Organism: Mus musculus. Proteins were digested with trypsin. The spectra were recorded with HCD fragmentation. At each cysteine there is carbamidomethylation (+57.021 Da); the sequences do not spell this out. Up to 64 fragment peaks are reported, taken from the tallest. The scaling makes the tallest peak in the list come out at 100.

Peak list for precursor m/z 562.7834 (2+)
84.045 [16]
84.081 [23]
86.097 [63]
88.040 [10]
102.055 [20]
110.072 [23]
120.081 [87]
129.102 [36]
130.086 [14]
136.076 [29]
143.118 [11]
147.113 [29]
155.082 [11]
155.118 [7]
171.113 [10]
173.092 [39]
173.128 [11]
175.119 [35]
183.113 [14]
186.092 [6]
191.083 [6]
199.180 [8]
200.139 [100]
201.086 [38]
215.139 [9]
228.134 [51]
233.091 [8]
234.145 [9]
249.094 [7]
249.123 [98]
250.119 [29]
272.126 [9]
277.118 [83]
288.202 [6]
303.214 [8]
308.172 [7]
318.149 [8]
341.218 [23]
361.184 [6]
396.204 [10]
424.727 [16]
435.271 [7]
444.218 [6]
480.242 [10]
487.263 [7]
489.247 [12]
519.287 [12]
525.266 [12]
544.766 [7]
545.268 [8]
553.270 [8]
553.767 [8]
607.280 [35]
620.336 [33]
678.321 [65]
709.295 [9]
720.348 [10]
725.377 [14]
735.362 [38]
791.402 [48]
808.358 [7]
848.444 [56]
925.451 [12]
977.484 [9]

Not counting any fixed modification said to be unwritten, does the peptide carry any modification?
No, there is none to report.

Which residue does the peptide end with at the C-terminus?
The residue is lysine (K).

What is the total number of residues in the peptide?
The peptide has 9 residues.

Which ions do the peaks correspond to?
y1 147.11, y2 303.21, y4 519.29, y5 620.34, y6 735.36, y7 848.44, y7 2+ 424.73, y8 977.48, y8 2+ 489.25, b2 277.12, y1-H2O 129.10, y1-NH3 130.09, y8-H2O 2+ 480.24, a2 249.12, imm. E-H2O 84.05, imm. K-NH3 84.08, imm. L/I 86.10, imm. D 88.04, imm. E 102.06, imm. F 120.08

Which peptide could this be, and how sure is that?
FELDTSERK, secure, 99%

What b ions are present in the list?
b2.